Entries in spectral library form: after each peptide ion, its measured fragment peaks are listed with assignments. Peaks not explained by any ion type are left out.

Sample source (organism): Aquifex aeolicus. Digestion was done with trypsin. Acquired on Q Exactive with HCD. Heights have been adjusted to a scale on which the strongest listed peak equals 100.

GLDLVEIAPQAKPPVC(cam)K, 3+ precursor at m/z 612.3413
157.133(4.2) <IA-CO internal>
171.113(29.9) <b2>
185.129(3.8) <IA internal>
185.165(7.9) <LV-CO internal>
197.128(3.0) <PV internal>
201.123(32.8) <LD-CO internal>
213.160(5.3) <LV internal>
215.139(13.5) <EI-CO internal>
226.118(15.5) <PQ internal>
229.118(47.3) <LD internal>
243.134(11.6) <EI internal>
286.140(83.1) <b3>
296.161(4.1) <EIA-H2O internal>
297.155(10.3) <APQ internal>
307.143(17.0) <y2>
314.171(5.4) <EIA internal>
328.187(6.6) <DLV internal>
342.202(20.3) <LDL internal>
371.229(16.2) <a4>
399.224(17.0) <b4>
413.239(6.2) <VEIA internal>
425.249(12.4) <PQAK internal>
455.745(3.0) <y8-NH3(2+)>
457.229(8.5) <DLVE internal>
470.298(6.8) <a5>
498.293(4.9) <b5>
503.263(4.2) <y4>
504.273(3.2) <y9-NH3(2+)>
512.784(100.0) <y9(2+)>
548.303(37.5) <y10(2+)>
600.317(72.6) <y5>
604.844(9.8) <y11(2+)>
660.361(8.9) <y12-H2O(2+)>
669.366(24.9) <y12(2+)>
718.898(14.7) <y13(2+)>
728.411(11.6) <y6>
799.449(18.0) <y7>
832.952(3.6) <y15(2+)>
910.479(3.8) <y8-NH3>
927.506(7.2) <y8>
1024.560(70.3) <y9>
1095.598(16.9) <y10>
1208.678(4.2) <y11>
Estimated confidence: 99%